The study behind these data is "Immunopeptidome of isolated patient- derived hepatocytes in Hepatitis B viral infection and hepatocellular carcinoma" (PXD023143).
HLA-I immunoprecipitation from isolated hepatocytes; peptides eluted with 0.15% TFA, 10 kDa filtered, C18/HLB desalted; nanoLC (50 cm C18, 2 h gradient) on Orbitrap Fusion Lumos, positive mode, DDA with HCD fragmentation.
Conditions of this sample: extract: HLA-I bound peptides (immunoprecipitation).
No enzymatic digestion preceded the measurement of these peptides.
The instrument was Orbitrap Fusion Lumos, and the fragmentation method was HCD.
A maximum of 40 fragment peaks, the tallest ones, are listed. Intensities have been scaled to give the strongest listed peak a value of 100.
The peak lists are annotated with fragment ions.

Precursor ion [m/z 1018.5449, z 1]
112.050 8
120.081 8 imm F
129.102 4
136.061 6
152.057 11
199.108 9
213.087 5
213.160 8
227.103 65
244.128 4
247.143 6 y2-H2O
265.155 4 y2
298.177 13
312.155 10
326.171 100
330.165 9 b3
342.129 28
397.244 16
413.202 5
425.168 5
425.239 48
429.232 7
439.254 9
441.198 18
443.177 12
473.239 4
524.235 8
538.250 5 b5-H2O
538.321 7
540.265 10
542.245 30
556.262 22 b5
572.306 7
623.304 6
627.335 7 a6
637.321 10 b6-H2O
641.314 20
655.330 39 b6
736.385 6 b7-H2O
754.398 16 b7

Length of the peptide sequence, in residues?
9 residues long.

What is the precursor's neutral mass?
1017.538 Da [(m/z − 1.00728) × 1].

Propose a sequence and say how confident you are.
  ITDPEVVFV, probability 99%

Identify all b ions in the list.
b3, b5, b6 and b7.